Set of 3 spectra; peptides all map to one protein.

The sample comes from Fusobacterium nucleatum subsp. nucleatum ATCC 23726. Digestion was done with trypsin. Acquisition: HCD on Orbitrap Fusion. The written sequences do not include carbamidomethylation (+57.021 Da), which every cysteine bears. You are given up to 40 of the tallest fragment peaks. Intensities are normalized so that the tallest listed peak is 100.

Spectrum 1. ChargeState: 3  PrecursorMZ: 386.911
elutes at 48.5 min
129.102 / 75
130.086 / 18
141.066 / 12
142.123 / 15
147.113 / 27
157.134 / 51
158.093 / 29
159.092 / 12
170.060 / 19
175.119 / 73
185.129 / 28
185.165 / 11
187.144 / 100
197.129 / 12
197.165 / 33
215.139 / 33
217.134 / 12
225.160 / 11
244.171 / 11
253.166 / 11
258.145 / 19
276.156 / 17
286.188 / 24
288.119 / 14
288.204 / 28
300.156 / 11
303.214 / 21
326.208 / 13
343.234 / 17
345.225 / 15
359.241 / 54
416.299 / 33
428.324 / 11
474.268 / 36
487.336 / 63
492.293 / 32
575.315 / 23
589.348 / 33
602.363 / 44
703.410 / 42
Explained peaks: {"y1": 147.113, "y2": 303.214, "y3": 416.299, "y4": 487.336, "y4²⁺": 244.171, "y5": 602.363, "y6": 703.410, "b3": 343.234, "y1-H2O": 129.102, "y1-NH3": 130.086, "y2-NH3": 286.188, "b2-NH3": 225.160, "b3-NH3": 326.208, "int TDA": 288.119, "int DAI": 300.156}
Leading candidate: KITLTDAIRK
Probability correct: 99%

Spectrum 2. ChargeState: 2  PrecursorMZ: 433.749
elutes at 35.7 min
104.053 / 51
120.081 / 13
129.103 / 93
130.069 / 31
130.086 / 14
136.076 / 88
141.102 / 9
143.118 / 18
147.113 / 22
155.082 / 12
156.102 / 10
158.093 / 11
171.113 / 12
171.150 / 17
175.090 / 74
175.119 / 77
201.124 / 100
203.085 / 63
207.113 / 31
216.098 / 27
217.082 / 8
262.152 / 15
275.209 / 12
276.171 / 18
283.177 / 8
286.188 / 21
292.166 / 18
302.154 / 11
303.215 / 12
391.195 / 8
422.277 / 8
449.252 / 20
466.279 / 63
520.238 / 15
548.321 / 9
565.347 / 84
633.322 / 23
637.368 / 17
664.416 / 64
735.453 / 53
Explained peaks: {"y1": 175.119, "y2": 303.215, "y3": 466.279, "y4": 565.347, "y4²⁺": 283.177, "y5": 664.416, "y6": 735.453, "b2": 203.085, "b3": 302.154, "y1-NH3": 158.093, "y2-NH3": 286.188, "y3-NH3": 449.252, "y4-NH3": 548.321, "a2": 175.090, "int AV-CO": 143.118, "int AV": 171.113, "int YK": 292.166, "Imm-M": 104.053, "Imm-Y": 136.076}
Leading candidate: MAVVYKR
Probability correct: 99%

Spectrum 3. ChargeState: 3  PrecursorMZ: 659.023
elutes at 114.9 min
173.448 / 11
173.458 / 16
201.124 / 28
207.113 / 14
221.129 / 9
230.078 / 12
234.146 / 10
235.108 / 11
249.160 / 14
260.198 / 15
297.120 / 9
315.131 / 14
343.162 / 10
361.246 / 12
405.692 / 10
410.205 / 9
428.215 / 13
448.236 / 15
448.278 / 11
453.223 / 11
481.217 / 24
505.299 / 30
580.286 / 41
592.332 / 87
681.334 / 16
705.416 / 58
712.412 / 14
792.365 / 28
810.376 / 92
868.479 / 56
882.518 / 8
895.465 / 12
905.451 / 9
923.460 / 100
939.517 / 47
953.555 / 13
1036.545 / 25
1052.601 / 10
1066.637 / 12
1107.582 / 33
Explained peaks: {"y2": 260.198, "y3": 361.246, "y4": 448.278, "y5": 505.299, "y6": 592.332, "y7": 705.416, "y8": 868.479, "y9": 939.517, "y10": 1052.601, "b5": 481.217, "b6": 580.286, "b7": 681.334, "b8": 810.376, "b8²⁺": 405.692, "b9": 923.460, "b10": 1036.545, "b11": 1107.582, "b8-H2O": 792.365, "b9-H2O": 905.451, "a5": 453.223, "a9": 895.465, "int VT": 201.124, "int AY-CO": 207.113, "int AY": 235.108}
Leading candidate: TGNAHVTEILAYLSGSTLK
Probability correct: 99%
Further peaks fit a co-eluting peptide: DLNIAEAALLAGIPNRPTK [z=3] - b3 343.162, y6 712.412, y8 882.518, y9 953.555, y10 1066.637

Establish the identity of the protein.
Ribosome hibernation promoting factor (raiA, D5RD85).

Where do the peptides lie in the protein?
KITLTDAIRK (9-18), TGNAHVTEILAYLSGSTLK (48-66), MAVVYKR (165-171).

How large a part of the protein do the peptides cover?
They cover 36 of 181 residues (20%).